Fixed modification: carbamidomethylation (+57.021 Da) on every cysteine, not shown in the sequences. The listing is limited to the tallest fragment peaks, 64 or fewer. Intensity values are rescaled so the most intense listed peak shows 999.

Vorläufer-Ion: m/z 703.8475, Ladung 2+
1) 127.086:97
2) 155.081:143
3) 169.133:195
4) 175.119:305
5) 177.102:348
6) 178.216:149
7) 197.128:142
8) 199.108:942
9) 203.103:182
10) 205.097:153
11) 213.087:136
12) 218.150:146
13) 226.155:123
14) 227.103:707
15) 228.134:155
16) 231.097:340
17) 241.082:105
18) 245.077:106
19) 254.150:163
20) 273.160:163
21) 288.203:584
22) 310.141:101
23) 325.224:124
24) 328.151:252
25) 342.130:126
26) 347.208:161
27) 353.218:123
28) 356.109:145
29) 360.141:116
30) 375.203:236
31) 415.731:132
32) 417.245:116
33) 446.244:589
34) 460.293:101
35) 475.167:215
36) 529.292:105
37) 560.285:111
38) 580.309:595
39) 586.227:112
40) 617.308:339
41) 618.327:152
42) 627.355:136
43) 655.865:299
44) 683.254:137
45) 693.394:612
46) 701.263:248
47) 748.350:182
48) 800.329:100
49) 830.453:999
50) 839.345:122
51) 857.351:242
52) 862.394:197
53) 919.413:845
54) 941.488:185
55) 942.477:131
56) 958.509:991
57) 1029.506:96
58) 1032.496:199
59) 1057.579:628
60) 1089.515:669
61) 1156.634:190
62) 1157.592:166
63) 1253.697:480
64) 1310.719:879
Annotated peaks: y2 218.150, y4 446.244, y5 560.285, y6 617.308, y7 748.350, y8 862.394, y9 919.413, y10 1032.496, y11 1089.515, b2 205.097, b4 375.203, a2 177.102, a4 347.208, int(GLG) 228.134
Leading candidate: GFIGLGNMGNPMAK
Probability: 99%
Modifications: none
Formula: C61H99N17O17S2
Theoretical neutral mass: 1405.6846 Da
Precursor error: -3.0 ppm
Intensity explained: 24%
Backbone bonds with an ion: 10 of 13
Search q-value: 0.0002
Protein match: 3-hydroxyisobutyrate dehydrogenase, mitochondrial (HIBADH, P31937)
Termini: one end was not made by the enzyme

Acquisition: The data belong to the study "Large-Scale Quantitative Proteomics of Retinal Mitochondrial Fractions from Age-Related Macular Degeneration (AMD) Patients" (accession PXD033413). The analysed material came from Homo sapiens. The sample: material: retinal pigment epithelium, organelle-enriched fraction; clinical group: early AMD (Minnesota Grading System stage 2). Enzyme: trypsin. MS instrument: Orbitrap Fusion Lumos.